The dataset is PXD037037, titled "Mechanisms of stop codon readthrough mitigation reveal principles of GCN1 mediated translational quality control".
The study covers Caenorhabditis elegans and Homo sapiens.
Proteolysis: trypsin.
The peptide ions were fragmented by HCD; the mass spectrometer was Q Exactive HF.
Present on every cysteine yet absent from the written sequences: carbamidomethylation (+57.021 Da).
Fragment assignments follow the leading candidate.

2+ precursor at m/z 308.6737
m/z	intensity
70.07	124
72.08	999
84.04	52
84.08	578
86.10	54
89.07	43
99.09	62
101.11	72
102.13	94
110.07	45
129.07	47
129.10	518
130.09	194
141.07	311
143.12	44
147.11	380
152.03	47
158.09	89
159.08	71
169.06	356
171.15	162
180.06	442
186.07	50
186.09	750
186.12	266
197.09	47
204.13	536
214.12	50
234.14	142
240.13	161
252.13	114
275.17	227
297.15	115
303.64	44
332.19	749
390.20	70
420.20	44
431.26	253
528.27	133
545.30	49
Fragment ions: imm. V = 72.08 | imm. K-NH3 = 84.08 | imm. K = 101.11 | internal GA = 129.07 | y1-H2O = 129.10 | y1-NH3 = 130.09 | y1 = 147.11 | a2 = 158.09 | b2-NH3 = 169.06 | b2 = 186.09 | y2-H2O = 186.12 | y2 = 204.13 | internal NV = 214.12 | y3 = 275.17 | y4 = 332.19 | y5 = 431.26 | y6-NH3 = 528.27 | y6 = 545.30
Peptide matches:
  ANVGAGK, 99%
Calculated monoisotopic mass: 615.3340 Da
Mass error: -1.9 ppm
Protein: Small ribosomal subunit protein eS24 (RPS24, P62847)
Location: 123-129
Organism: Homo sapiens